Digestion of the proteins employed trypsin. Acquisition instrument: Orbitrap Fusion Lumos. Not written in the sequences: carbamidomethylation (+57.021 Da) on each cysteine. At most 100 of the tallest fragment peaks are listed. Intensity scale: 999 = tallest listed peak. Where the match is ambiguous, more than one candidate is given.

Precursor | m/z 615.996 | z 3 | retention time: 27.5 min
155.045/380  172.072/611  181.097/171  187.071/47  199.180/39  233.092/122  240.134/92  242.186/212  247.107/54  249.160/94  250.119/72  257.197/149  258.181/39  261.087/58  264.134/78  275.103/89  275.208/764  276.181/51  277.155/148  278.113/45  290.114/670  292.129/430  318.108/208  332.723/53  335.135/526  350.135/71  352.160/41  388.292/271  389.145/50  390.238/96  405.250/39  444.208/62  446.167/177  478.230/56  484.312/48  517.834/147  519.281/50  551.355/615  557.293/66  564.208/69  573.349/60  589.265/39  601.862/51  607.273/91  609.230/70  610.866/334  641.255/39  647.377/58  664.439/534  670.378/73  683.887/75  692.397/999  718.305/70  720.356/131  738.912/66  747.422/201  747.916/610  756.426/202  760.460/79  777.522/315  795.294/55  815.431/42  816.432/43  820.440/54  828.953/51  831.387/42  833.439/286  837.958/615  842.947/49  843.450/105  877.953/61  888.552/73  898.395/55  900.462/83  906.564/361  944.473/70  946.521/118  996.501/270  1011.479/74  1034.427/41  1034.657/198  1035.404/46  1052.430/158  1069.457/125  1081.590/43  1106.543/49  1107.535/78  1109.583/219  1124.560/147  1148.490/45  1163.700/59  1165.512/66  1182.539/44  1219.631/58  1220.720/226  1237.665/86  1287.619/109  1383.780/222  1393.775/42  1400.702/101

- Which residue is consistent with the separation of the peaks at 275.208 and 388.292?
  Between the peaks lies a gap of 113.084, matching leucine or isoleucine (L/I), for which the residue mass is 113.084.

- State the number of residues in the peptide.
  15 amino acid residues.

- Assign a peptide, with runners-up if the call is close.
  GNYQYGEKELLYIKK [0.99]

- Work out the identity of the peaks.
  - 155.045: b2-NH3+
- 172.072: b2+
- 187.071: internal-GE
- 242.186: internal-IK
- 249.160: internal-LY-CO
- 250.119: internal-NY-CO
- 257.197: y2-H2O+
- 258.181: y2-NH3+
- 264.134: internal-YQ-CO
- 275.208: y2+
- 276.181: y4++
- 277.155: internal-LY
- 278.113: internal-NY
- 292.129: internal-YQ
- 318.108: b3-NH3+
- 332.723: y5++
- 335.135: b3+
- 350.135: internal-YGE
- 388.292: y3+
- 390.238: internal-LLY
- 405.250: internal-YIK
- 444.208: internal-GEKE
- 446.167: b4-NH3+
- 478.230: internal-YGEK
- 484.312: internal-KELL
- 517.834: y8++
- 519.281: internal-ELLY
- 551.355: y4+
- 573.349: y9-H2O++
- 601.862: y10-H2O++
- 609.230: b5-NH3+
- 610.866: y10++
- 664.439: y5+
- 683.887: y11-NH3++
- 692.397: y11++
- 747.422: y12-H2O++
- 747.916: y12-NH3++
- 756.426: y12++
- 777.522: y6+
- 795.294: b7-NH3+
- 828.953: y13-H2O++
- 837.958: y13++
- 888.552: y7-H2O+
- 906.564: y7+
- 1034.657: y8+
- 1052.430: b9-NH3+
- 1069.457: b9+
- 1163.700: y9+
- 1165.512: b10-NH3+
- 1182.539: b10+
- 1220.720: y10+
- 1383.780: y11+